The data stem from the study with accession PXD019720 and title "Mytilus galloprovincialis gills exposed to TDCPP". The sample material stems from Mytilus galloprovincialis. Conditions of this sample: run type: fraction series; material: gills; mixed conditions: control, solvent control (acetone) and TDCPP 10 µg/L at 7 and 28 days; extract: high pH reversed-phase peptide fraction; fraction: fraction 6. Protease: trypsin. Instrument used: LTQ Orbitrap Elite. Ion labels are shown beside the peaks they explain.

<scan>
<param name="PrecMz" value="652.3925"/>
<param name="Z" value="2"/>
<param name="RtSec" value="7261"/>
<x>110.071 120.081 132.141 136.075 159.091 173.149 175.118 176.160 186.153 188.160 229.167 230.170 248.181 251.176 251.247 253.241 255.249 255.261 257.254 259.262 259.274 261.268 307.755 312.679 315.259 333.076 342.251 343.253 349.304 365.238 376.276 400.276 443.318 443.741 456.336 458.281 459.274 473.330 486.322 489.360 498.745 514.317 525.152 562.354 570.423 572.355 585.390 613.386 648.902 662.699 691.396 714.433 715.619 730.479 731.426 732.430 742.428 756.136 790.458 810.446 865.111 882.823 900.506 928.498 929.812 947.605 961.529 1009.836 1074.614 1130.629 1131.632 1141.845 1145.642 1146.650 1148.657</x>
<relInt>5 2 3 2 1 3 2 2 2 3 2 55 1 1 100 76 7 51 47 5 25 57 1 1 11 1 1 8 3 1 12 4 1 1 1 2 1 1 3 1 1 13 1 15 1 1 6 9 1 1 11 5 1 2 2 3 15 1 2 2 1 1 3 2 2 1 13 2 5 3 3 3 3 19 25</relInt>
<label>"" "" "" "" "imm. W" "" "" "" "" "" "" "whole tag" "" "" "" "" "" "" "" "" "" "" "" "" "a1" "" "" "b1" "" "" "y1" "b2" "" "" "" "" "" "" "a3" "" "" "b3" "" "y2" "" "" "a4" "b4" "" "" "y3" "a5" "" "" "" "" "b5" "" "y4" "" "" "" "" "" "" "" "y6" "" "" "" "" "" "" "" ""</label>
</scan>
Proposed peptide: (tmt)-IGNVEWK(tmt)
Confidence: 0.99
Runners-up: nothing close
PTMs: a TMT 6/10/11-plex tag on the N-terminus and a TMT 6/10/11-plex tag on K7; Formula: C55[13C]8H100N12[15N]2O15; Precursor mass error: +0.2 ppm; Intensity explained: 26%; Bonds covered: 6 of 6; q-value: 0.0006; Protein match: Uncharacterized protein (MGAL_10B066945, A0A8B6E4R3); Residues: 508-514; Protein's organism: Mytilus galloprovincialis; Measured neutral mass: 1302.770 Da; Residues the ladder does not order: none